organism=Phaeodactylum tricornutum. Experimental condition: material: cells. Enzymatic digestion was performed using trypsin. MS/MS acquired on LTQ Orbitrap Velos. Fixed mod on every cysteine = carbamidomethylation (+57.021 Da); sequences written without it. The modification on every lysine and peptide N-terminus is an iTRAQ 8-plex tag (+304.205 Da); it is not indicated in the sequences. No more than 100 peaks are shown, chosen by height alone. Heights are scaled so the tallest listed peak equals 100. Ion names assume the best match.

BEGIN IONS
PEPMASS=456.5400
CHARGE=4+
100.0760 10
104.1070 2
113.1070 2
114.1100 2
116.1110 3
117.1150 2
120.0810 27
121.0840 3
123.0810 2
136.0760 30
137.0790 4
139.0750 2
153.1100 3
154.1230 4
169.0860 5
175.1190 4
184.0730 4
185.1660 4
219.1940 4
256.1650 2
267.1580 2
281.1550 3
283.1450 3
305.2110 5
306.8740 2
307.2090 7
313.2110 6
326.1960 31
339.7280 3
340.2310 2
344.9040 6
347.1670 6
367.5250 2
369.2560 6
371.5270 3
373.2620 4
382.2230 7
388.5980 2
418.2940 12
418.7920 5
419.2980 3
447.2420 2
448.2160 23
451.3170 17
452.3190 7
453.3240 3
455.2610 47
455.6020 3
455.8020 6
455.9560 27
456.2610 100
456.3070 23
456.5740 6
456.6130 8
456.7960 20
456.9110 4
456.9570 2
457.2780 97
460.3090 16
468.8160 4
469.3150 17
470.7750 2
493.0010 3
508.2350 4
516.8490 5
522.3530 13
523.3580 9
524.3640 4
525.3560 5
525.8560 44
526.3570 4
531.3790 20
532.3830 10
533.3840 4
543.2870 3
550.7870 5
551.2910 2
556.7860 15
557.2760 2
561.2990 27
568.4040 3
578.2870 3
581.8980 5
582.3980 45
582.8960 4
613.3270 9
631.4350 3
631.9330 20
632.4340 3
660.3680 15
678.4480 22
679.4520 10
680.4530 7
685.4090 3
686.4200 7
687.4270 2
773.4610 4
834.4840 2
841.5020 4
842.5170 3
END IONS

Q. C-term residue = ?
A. That is arginine (R).

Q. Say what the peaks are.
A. 175.1190 is y1, 347.1670 is y3, 448.2160 is y4, 561.2990 is y5, 281.1550 is y5^2+, 660.3680 is y6, 773.4610 is y7, 369.2560 is b1^2+, 469.3150 is b3^2+, 525.8560 is b4^2+, 582.3980 is b5^2+, 631.9330 is b6^2+, 543.2870 is y5-H2O, 460.3090 is b3-H2O^2+, 516.8490 is b4-H2O^2+, 305.2110 is cleaved tag, 113.1070 is reporter ion, 114.1100 is reporter ion, 116.1110 is reporter ion, 117.1150 is reporter ion, 526.3570 is b4^2+ isotope, 582.8960 is b5^2+ isotope, 632.4340 is b6^2+ isotope

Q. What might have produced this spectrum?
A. KVTLLVITGDR
Posterior probability: 0.90

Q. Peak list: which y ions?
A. y1, y3, y4, y5, y6 and y7.